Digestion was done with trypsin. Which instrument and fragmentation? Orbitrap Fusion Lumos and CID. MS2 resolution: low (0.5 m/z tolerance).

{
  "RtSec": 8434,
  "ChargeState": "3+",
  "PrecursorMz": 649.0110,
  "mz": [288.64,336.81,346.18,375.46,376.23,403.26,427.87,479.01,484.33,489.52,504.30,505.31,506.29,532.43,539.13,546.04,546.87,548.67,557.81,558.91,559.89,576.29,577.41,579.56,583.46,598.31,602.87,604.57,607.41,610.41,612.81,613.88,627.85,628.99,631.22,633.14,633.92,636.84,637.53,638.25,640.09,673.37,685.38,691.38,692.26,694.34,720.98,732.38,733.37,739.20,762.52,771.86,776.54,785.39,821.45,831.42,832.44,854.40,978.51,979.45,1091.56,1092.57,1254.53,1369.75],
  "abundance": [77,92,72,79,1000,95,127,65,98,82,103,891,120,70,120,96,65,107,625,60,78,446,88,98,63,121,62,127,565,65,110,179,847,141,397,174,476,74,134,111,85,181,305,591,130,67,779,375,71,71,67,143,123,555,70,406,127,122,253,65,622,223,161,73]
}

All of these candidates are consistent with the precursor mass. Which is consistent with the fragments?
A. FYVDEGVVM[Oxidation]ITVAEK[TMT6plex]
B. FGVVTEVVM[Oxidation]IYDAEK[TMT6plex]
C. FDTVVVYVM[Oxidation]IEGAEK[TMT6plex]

Option B. The number of matched b and y ions is 6 for A, 23 for B and 8 for C.

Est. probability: 99%
Assignments: y1 (376.23) | y2 (505.31) | b11^2 (627.85) | b13^2 (720.98) | y7^2 (557.81) | b10 (1091.56) | y4 (691.38) | y8^2 (607.41) | b14^2 (785.39) | y3 (576.29) | b8 (831.42) | b7 (732.38) | b12^2 (685.38) | b9 (978.51) | b10+i (1092.57) | y4-H2O (673.37) | b11 (1254.53) | y11^2 (771.86) | y4+i (692.26) | y5^2 (427.87) | b8+i (832.44) | b14-H2O^2 (776.54) | y5 (854.40) | y8-H2O^2 (598.31) | y2+i (506.29) | b5 (504.30) | y6^2 (484.33) | b4 (403.26) | y3+i (577.41) | y3^2 (288.64) | b12 (1369.75) | y4^2 (346.18) | b7+i (733.37) | y12^2 (821.45) | b9+i (979.45)